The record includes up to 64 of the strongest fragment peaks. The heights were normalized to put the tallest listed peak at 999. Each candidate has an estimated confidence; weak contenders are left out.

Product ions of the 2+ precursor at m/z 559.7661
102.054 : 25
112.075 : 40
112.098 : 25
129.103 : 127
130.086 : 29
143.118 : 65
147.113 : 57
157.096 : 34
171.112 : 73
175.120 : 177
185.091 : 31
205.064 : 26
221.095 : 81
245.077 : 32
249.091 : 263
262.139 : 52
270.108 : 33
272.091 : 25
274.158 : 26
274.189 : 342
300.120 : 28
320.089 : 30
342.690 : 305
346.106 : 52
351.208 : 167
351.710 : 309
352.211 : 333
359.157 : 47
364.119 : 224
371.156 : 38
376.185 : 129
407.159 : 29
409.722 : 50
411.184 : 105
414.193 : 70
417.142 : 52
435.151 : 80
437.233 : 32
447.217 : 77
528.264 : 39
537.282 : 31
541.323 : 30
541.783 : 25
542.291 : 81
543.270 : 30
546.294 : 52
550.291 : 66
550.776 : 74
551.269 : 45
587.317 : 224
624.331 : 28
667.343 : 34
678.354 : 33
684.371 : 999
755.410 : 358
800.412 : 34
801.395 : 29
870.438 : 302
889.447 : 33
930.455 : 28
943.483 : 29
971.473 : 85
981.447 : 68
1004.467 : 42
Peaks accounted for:
- 175.120: y1 +R
- 274.189: y2 +V
- 587.317: y5 +PTD
- 684.371: y6 +P
- 342.690: y6(2+)
- 755.410: y7 +A
- 870.438: y8 +D
- 971.473: y9 +T
- 249.091: b2 +M(+15.99)T
- 364.119: b3 +D
- 435.151: b4 +A
- 667.343: y6-17
- 185.091: b2-64
- 300.120: b3-64
- 346.106: b3-18
- 371.156: b4-64
- 417.142: b4-18
- 221.095: a2
- 407.159: a4
Best hit: M(+15.99)TDAPPTDVR 99%
Elemental formula: C45H75N13O18S
Theoretical neutral mass: 1117.5074 Da
Precursor error: +9.2 ppm
Explained intensity: 57%
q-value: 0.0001
Protein match: Cobalt-precorrin-5B C(1)-methyltransferase (cbiD, A0A8S0WZD1)
Species: Acididesulfobacillus acetoxydans
Stretches of unproven order: P6-D8

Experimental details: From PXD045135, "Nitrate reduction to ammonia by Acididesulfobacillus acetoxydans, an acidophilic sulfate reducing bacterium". Biological source: Acididesulfobacillus acetoxydans. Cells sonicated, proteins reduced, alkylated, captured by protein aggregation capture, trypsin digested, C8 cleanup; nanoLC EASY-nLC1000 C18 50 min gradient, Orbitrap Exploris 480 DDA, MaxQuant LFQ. The peptides result from digestion with trypsin. The measurements used Orbitrap Exploris 480 as the mass spectrometer and HCD for fragmentation.